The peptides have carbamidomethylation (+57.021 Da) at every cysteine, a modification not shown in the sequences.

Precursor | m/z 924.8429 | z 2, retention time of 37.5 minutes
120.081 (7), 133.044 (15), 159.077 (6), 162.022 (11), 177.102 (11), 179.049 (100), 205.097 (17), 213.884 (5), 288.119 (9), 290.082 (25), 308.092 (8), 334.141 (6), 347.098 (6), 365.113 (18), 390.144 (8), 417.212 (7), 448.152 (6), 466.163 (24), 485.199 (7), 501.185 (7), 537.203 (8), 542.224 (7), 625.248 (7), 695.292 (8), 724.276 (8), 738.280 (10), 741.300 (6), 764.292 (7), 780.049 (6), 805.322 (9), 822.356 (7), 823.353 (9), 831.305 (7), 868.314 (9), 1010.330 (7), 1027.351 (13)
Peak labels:
  179.049 y1
  290.082 y2-H2O
  466.163 y4
  365.113 y3
  205.097 b2
  133.044 imm C(cam)
  1027.351 y10
  177.102 a2
  738.280 y8
  288.119 internal-TGE
  308.092 y2
  537.203 y5
  390.144 internal-CTGA
  120.081 imm F
  822.356 b8
  159.077 internal-TG
  448.152 y4-H2O
  347.098 y3-H2O
  334.141 b3
Candidates: {"GFECTGAVCEGGSATGEC": 0.99}
Mods: only the fixed ones
Molecular formula: C71H109N21O31S3
Monoisotopic mass: 1847.6760 Da
Precursor mass error: -2.6 ppm
Share of listed intensity explained: 71%
Backbone bonds with an ion: 9 of 17
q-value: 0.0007
Protein: DNA, SC102 (AO090102000139, Q2UB25)
Taxon: Aspergillus oryzae
Measured neutral mass: 1847.671 Da

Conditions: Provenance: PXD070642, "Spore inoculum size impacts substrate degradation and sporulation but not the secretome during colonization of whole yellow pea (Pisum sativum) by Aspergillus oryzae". The study covers Lathyrus oleraceus and Aspergillus oryzae RIB40. The sample: material: aqueous extract of colonized pea; time: 7 days; medium: whole yellow pea (solid-state fermentation). Protein cleavage by trypsin. Instrument | Orbitrap Exploris 480.